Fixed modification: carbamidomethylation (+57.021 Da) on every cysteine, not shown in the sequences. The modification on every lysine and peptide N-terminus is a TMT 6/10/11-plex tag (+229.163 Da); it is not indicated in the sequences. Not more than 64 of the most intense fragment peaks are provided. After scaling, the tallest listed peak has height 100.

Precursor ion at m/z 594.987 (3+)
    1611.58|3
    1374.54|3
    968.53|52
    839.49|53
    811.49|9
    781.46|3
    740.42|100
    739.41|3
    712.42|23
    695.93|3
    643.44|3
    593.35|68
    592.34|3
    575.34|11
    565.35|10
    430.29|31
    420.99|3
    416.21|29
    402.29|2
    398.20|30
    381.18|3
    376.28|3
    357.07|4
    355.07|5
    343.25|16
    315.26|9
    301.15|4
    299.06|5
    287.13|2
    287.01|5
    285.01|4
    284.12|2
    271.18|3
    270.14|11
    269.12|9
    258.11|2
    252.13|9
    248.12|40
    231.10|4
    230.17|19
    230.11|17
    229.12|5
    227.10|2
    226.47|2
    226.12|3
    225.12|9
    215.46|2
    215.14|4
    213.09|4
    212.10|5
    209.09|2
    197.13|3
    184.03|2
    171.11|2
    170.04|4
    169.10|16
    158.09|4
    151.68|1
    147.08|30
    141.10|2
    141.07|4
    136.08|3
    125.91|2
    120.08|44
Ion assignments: {"immonium F": 120.08, "immonium Y": 136.08, "internal PA-CO": 141.10, "y(1)": 147.08, "internal PA": 169.10, "internal LG": 171.11, "internal QP": 226.12, "internal VE": 229.12, "y(2)-H2O": 230.11, "intact tag": 230.17, "y(2)-NH3": 231.10, "y(2)": 248.12, "internal PAT-H2O": 252.13, "internal GTQ-H2O": 269.12, "internal PAT": 270.14, "internal GTQ": 287.13, "y(3)-H2O": 301.15, "a(1)": 315.26, "b(1)": 343.25, "y(4)-H2O": 398.20, "a(2)": 402.29, "y(4)": 416.21, "b(2)": 430.29, "a(3)": 565.35, "b(3)-H2O": 575.34, "b(3)": 593.35, "a(4)": 712.42, "b(4)": 740.42, "a(5)": 811.49, "b(5)": 839.49, "b(6)": 968.53}
Top candidate: LSYFVELGTQPATQ
ID confidence: very strong
Other contenders: none
PTMs: only the fixed ones
Formula: C79[13C]4H128N17[15N]O25
Calculated monoisotopic mass: 1781.9403 Da
From protein: Apolipoprotein A-II (APOA2, P02652)
Location: 87-100
Organism: Homo sapiens
Observed mass: 1781.939 Da
Termini: one end was not made by the enzyme
Order not fixed by the main ion series: L7-Q10, P11-A12

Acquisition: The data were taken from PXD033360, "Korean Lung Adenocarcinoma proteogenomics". Species sampled: Homo sapiens. Experimental condition: material: lung tissue; clinical group: never-smoker lung adenocarcinoma without EGFR or ALK alteration; extract: tryptic peptides, high-pH reversed-phase fraction, global proteome; fraction: 12. Peptides were generated by digestion with trypsin. The instrument in this experiment was Q Exactive; ions were fragmented by HCD.